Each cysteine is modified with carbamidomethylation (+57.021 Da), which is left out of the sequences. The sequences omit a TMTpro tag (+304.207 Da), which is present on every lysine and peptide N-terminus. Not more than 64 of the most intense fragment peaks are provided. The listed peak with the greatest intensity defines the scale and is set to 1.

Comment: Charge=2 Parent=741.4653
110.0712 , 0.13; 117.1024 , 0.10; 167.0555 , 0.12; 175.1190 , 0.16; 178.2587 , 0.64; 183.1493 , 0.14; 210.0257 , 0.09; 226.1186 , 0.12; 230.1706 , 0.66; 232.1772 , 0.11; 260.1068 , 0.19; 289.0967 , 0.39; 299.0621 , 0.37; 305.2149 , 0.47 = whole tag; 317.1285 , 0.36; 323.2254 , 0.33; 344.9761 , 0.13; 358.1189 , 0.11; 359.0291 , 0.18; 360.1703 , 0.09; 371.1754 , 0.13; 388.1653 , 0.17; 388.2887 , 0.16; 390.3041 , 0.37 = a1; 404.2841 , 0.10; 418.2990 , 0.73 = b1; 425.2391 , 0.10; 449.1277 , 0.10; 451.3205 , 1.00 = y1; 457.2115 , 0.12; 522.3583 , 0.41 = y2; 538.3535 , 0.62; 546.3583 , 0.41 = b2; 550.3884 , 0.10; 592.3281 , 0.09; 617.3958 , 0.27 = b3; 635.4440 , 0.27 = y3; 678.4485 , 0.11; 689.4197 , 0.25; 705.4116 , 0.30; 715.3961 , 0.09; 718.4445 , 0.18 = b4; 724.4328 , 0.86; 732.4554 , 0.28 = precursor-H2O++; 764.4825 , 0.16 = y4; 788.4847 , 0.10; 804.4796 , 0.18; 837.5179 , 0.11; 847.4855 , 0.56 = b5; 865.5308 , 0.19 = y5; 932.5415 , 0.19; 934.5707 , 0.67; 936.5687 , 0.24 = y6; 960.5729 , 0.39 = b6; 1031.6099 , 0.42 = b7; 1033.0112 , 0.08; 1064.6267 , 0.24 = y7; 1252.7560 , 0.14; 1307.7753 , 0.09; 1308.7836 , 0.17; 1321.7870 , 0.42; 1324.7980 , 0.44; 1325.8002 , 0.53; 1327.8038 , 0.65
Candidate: IQATEIAK [secure, 99%]
Mods: only the fixed ones | Elemental formula: C54[13C]14H118N12[15N]4O19 | Monoisotopic mass: 1480.9110 Da | Mass error: +3.4 ppm | Bonds covered: 7 of 7

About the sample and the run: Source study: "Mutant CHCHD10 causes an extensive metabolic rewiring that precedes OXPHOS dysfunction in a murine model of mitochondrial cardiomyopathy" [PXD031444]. Taxonomy: Mus musculus. Conditions of this sample: material: heart. The proteins were cleaved with trypsin. Mass spectrometer Orbitrap Fusion Lumos, fragmentation HCD.